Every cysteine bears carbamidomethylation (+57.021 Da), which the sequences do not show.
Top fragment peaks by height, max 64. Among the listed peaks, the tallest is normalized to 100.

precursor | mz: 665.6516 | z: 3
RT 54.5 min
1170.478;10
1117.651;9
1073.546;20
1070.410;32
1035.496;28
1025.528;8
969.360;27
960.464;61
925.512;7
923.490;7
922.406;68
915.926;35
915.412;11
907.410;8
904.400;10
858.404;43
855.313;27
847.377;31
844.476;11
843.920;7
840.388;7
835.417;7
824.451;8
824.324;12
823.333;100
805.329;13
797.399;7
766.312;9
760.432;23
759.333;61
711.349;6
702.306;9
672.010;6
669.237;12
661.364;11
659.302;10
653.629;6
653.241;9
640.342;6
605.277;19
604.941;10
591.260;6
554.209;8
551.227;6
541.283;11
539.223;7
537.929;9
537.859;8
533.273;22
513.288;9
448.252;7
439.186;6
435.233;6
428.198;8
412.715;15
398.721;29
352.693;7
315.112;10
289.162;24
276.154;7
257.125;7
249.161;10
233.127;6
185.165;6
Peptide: YLQQPGCLLVGTNM[Oxidation]DNR - 99%
Modifications: oxidation on M14
Molecular formula: C83H135N25O28S2
Calculated monoisotopic mass: 1993.9350 Da
Bond coverage: 8 of 16
Order not shown by the fragments: Y1-Q4, P5-C7, T12-N13, M14-D15, N16-R17
Fragment assignments: 249.16 a2; 289.16 y2; 315.11 internal PGC; 428.20 internal PGCL; 533.27 b4; 541.28 internal PGCLL; 551.23 y4; 766.31 y6; 805.33 y7-H2O; 823.33 y7; 847.38 b7; 858.40 y8-CH4SO; 904.40 y8-H2O; 922.41 y8; 960.46 b8; 1035.50 y9; 1073.55 b9

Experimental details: The biological material was derived from Homo sapiens. Sample details: material: exosomes (extracellular vesicles) from AML blasts; clinical group: acute myeloid leukemia; method: LC-MS/MS, Q Exactive. The enzyme used for digestion was trypsin. The experiment used HCD for fragmentation.